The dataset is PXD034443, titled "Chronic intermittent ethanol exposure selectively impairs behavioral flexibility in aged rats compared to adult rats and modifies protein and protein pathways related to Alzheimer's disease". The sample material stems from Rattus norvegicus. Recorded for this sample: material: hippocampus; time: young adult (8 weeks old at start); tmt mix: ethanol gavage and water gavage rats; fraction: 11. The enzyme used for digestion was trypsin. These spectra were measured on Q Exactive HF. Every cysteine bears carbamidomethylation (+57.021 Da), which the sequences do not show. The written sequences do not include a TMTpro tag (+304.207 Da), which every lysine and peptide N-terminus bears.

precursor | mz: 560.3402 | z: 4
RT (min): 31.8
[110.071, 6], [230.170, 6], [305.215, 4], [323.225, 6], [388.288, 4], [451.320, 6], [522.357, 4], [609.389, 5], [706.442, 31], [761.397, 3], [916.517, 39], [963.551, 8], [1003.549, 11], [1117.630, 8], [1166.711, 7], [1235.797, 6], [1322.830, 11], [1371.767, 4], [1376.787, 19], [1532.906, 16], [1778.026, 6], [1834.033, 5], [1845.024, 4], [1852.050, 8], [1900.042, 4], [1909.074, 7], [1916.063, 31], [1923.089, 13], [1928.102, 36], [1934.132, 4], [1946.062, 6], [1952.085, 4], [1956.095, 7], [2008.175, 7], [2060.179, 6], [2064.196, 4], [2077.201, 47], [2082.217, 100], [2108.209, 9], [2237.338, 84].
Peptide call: RPAATDSPKPSAK
Match confidence: confident
PTMs: only the fixed ones | Molecular formula: C80[13C]21H171N21[15N]6O28 | Calculated monoisotopic mass: 2237.3314 Da | Intensity explained: 23% | Backbone bonds with an ion: 7 of 12 | Taxon: Rattus norvegicus | Measured neutral mass: 2237.332 Da | Order not shown by the fragments: P2-D6, P8-K9
Fragment annotation:
916.517 b6
706.442 y4
1532.906 b9
1322.830 y7
1003.549 b7
1778.026 y12
451.320 y1
1235.797 y6
609.389 y3
305.215 intact tag
522.357 y2